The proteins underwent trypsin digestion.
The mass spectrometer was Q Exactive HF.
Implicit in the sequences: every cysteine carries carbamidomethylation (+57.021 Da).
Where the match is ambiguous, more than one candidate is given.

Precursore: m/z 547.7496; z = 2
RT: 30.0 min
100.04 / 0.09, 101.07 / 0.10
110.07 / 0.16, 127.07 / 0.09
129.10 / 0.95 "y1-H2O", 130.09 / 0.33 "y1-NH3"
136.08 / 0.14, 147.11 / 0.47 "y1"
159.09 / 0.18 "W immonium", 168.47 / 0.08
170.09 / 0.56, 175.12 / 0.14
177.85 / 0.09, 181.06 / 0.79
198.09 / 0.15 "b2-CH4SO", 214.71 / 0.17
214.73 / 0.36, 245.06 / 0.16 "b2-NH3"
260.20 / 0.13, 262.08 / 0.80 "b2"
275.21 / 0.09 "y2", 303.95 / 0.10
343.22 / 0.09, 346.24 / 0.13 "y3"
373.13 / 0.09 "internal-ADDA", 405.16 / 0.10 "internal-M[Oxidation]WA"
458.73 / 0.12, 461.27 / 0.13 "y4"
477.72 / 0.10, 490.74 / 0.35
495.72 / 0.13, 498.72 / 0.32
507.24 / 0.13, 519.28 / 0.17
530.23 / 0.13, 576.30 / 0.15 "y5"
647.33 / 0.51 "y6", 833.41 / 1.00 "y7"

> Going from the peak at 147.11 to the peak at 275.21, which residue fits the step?
The difference is 128.10, which corresponds to lysine (K), residue mass 128.09.

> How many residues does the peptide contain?
Residues: 9.

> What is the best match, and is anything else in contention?
NM[Oxidation]WADDAKK
Confidence: very strong